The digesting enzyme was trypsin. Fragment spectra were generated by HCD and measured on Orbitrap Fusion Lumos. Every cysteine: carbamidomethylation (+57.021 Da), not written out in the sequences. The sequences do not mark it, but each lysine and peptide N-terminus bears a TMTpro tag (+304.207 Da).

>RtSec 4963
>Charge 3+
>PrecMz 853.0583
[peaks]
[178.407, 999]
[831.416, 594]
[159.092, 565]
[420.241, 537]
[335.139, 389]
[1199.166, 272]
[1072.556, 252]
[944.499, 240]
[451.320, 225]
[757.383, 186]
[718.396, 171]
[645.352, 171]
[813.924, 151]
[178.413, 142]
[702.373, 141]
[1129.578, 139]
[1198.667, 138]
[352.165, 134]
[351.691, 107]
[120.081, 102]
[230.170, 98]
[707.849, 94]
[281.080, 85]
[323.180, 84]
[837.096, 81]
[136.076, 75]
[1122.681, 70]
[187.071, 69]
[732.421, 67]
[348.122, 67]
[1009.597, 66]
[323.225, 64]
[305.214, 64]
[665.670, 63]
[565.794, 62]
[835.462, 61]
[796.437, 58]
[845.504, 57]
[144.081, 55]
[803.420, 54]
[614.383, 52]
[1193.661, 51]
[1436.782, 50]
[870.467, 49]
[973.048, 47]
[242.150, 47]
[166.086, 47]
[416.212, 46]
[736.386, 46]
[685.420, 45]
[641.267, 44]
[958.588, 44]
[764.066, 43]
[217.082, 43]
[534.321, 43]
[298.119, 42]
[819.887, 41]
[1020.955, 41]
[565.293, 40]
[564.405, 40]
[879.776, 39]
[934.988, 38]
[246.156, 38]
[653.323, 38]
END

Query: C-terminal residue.
F, that is, phenylalanine.

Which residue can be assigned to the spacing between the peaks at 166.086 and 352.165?
The gap equals 186.079 and corresponds to tryptophan (W), which has a residue mass of 186.079.

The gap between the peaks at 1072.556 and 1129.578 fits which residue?
The step is 57.022; glycine (G) has residue mass 57.021 and matches it.

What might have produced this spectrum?
  DPQGEIQGPFNNQEM[Oxidation]AEWF, 95%

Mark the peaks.
y1 166.086; y2 352.165; b1 420.241; b3 645.352; b4 702.373; b5 831.416; b6 944.499; b7 1072.556; b8 1129.578; a5 803.420; internal EM[Oxidation]A 348.122; internal PQGEIQ 653.323; imm(F) 120.081; imm(W) 159.092; intact tag 305.214